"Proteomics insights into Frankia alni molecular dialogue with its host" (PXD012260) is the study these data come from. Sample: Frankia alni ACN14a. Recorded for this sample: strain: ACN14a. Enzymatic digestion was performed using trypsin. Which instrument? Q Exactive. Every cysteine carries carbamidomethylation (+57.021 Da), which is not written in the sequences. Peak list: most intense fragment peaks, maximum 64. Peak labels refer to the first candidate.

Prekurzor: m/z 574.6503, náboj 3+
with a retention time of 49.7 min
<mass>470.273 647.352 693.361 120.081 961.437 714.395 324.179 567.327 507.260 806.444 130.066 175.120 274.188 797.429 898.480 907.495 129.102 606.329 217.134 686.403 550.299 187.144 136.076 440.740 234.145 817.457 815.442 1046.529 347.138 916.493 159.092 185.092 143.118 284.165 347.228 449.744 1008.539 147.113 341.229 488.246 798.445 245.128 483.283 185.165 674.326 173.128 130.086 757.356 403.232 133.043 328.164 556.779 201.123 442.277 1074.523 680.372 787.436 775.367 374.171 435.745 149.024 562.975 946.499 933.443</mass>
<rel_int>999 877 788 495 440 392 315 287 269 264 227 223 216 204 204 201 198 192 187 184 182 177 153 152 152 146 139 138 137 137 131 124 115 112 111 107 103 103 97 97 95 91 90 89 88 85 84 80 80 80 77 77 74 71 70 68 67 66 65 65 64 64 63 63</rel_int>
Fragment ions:
* 147.113 = y1
* 234.145 = y2
* 347.228 = y3
* 507.260 = y4
* 606.329 = y5
* 693.361 = y6
* 806.444 = y7
* 907.495 = y8
* 1008.539 = y9
* 341.229 = b3
* 470.273 = b4
* 567.327 = b5
* 284.165 = b5^2+
* 714.395 = b6
* 815.442 = b7
* 916.493 = b8
* 129.102 = y1-H2O
* 130.086 = y1-NH3
* 245.128 = y4-H2O^2+
* 550.299 = b5-NH3
* 797.429 = b7-H2O
* 898.480 = b8-H2O
* 449.744 = b8-H2O^2+
* 442.277 = a4
* 686.403 = a6
* 173.128 = internal LS-CO
* 201.123 = internal LS
* 347.138 = internal SVC
* 374.171 = internal EPF
* 120.081 = immonium F
* 133.043 = immonium C(cam)
Shortlist:
1. RLAEPFTTLSVCLSK (90%)
Molecular formula: C76H128N20O23S | Monoisotopic mass: 1720.9182 Da | Matched intensity: 57% | Bonds covered: 12 of 14 | Source protein: L-allo-threonine aldolase, PLP-dependent (itaE, Q0RTN8)
Looks chimeric with: TRTEWTEGLPFEVR, 3+, precursor 574.29. Ions: y1 175.120, y2 274.188, y3 403.232, b4 488.246, y5 647.352, b5 674.326, y7 817.457, y8 946.499, b8 961.437, b9 1074.523